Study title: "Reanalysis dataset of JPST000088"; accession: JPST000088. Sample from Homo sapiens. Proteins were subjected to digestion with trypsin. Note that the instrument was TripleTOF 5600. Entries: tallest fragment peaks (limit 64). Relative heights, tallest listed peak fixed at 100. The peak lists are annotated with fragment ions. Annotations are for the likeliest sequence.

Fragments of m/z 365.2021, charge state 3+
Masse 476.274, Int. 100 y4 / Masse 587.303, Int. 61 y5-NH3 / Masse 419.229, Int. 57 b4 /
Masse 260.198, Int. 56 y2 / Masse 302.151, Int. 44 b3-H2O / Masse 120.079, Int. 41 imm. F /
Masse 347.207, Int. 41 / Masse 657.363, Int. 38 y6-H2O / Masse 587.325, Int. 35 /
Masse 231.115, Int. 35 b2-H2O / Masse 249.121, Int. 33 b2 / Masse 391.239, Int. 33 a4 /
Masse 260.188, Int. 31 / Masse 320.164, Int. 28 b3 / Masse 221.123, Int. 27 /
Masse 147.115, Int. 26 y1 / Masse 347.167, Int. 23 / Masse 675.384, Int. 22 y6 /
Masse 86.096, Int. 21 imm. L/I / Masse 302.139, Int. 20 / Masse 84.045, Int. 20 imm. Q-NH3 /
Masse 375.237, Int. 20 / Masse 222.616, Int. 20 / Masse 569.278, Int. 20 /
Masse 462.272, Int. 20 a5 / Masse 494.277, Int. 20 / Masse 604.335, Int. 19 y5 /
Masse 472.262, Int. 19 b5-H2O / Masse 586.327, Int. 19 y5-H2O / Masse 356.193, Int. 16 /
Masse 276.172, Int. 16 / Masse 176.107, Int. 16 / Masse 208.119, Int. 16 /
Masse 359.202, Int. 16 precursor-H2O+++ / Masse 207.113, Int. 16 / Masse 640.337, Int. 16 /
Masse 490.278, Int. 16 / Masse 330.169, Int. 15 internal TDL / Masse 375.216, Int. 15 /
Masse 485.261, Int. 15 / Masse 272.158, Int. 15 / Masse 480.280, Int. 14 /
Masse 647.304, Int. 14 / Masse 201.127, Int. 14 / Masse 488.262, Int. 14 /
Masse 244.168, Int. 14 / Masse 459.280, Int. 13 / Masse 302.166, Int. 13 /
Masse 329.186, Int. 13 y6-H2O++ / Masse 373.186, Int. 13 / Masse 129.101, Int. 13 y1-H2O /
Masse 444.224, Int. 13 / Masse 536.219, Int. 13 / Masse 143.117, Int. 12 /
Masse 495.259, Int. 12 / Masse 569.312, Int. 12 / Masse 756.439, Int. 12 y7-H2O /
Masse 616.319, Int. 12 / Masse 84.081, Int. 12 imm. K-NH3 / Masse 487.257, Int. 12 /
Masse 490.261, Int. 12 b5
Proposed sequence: FTAVAQTDLK, probability 0.99
Modified residues: none
Chemical formula: C49H80N12O16
Calculated mass: 1092.5815 Da
Mass error: +2.7 ppm
Explained intensity: 56%
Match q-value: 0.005
Source protein: Glia-derived nexin (SERPINE2, P07093)
Residues: 296-305
Protein's organism: Homo sapiens